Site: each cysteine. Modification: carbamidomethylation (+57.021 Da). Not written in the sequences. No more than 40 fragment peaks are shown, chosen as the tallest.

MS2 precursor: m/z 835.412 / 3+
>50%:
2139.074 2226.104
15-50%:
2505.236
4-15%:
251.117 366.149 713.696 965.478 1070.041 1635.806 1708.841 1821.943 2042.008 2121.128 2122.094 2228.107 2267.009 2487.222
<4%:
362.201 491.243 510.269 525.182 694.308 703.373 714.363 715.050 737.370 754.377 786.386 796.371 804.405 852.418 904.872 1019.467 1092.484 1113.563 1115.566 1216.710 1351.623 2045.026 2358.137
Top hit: FMSPGYLTTGPGIYWSKDENLK, 0.90
Explained intensity: 72%; Bonds covered: 9 of 21; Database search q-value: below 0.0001; Neutral mass: 2503.214 Da; Order not fixed by the main ion series: G5-Y6, T9-Y14, W15-L21
Annotated peaks: y8^2 510.269; y14^2 804.405; y15 1708.841; y16 1821.943; y18 2042.008; y19 2139.074; y19^2 1070.041; y19^3 713.696; y20 2226.104; y20^2 1113.563; y21^3 786.386; b3 366.149; b7 796.371; b21 2358.137; a2 251.117

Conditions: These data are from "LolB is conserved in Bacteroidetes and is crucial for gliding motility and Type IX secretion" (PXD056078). The sample originates from Flavobacterium johnsoniae. Protease: trypsin. Run on timsTOF Pro.